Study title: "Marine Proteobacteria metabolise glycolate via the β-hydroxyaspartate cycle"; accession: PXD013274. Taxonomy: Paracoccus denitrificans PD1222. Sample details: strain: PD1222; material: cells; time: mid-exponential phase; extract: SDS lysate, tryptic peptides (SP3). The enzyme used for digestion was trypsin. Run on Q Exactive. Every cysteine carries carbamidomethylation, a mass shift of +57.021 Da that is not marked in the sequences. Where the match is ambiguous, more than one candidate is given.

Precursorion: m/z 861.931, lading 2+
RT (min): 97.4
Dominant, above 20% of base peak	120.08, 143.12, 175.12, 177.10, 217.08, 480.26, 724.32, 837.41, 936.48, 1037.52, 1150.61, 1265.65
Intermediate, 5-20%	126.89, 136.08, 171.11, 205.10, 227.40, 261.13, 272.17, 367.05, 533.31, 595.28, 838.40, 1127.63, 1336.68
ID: GLSEADLTVLEDTGFR [99%]
Calculated mass: 1721.8472 Da
Cleavages seen: 11 of 15
Protein match: Peptidase S8 and S53, subtilisin, kexin, sedolisin (Pden_4557, A1BAS6)
Peak annotations: 175.12 y1; 480.26 y4; 595.28 y5; 724.32 y6; 837.41 y7; 936.48 y8; 1037.52 y9; 1150.61 y10; 1265.65 y11; 1336.68 y12; 171.11 b2; 143.12 a2; 177.10 int GF-CO; 205.10 int GF; 217.08 int SE; 120.08 imm(F)